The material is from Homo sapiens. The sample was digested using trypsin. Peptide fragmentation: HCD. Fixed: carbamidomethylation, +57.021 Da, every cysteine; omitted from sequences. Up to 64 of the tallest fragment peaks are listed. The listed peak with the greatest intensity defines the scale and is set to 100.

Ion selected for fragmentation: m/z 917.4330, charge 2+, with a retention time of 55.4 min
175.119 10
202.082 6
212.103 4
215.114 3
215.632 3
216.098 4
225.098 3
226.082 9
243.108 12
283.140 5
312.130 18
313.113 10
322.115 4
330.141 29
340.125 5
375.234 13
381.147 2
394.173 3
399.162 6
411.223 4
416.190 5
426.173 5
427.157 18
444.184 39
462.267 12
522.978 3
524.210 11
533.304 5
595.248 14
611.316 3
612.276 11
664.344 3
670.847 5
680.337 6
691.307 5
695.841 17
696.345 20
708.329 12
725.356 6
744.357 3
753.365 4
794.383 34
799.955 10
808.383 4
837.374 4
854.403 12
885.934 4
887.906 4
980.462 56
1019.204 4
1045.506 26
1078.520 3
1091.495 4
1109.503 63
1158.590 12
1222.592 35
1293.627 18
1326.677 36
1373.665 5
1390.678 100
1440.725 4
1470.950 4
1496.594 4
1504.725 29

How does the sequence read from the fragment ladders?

The precursor ion at m/z 917.4330 carries charge 2+, so its neutral mass is 1832.851 Da.

y fragments, read from the C-terminus, starting with one water and one proton (19.018):
y1 175.119: +156.101 = R
y3 375.234: +200.115 = a mass that would fit L/I + S, or T + V
y4 462.267: +87.033 = S
y5 533.304: +71.037 = A
y6 680.337: +147.033 = M(+15.99)
y7 794.383: +114.046 = N
y8 980.462: +186.079 = W
y9 1109.503: +129.041 = E
y10 1222.592: +113.089 = L/I
y11 1293.627: +71.035 = A
y12 1390.678: +97.051 = P
y13 1504.725: +114.047 = N
Delta mass, final y ion to intact peptide (MH+): 329.13 = an open gap

b ions: N-terminus first, starting mass one proton (1.007):
b2 202.082: +201.075 = a mass that would fit N + S
b3 330.141: +128.059 = Q
b4 444.184: +114.043 = N
b6 612.276: +168.092 = a mass that would fit A + P
b7 725.356: +113.080 = L/I
b8 854.403: +129.047 = E

Sequence with mass gaps: <201.075>QNPALEWNM(+15.99)AS<200.115>R. L stands for leucine or isoleucine, which have the same mass.

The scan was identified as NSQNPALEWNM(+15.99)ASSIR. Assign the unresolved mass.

201.075 Da is NS, whose residues add up to 201.075.
200.115 Da is SI, whose residues add up to 200.116.
Its calculated mass is 1832.848 Da, and the precursor gives 1832.851.

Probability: 0.99
Labelled peaks:
y(1) 175.119
b(2) 202.082
int(NP) 212.103
int(QN-CO) 215.114
int(SQ) 216.098
int(QN) 243.108
int(NPA) 283.140
b(3)-H2O 312.130
b(3)-NH3 313.113
b(3) 330.141
y(3) 375.234
int(PALE) 411.223
a(4) 416.190
b(4)-H2O 426.173
b(4)-NH3 427.157
b(4) 444.184
y(4) 462.267
b(5)-NH3 524.210
y(5) 533.304
b(6)-NH3 595.248
b(6) 612.276
y(6) 680.337
y(12)²⁺ 695.841
y(12)²⁺ 13C 696.345
b(7)-NH3 708.329
b(7) 725.356
y(13)-NH3²⁺ 744.357
y(7) 794.383
y(14)-NH3²⁺ 808.383
b(8)-NH3 837.374
b(8) 854.403
y(8) 980.462
y(9)-CH4SO 1045.506
y(9)-H2O 1091.495
y(9) 1109.503
y(10)-CH4SO 1158.590
y(10) 1222.592
y(11) 1293.627
y(12)-CH4SO 1326.677
y(12) 1390.678
y(13)-CH4SO 1440.725
y(13) 1504.725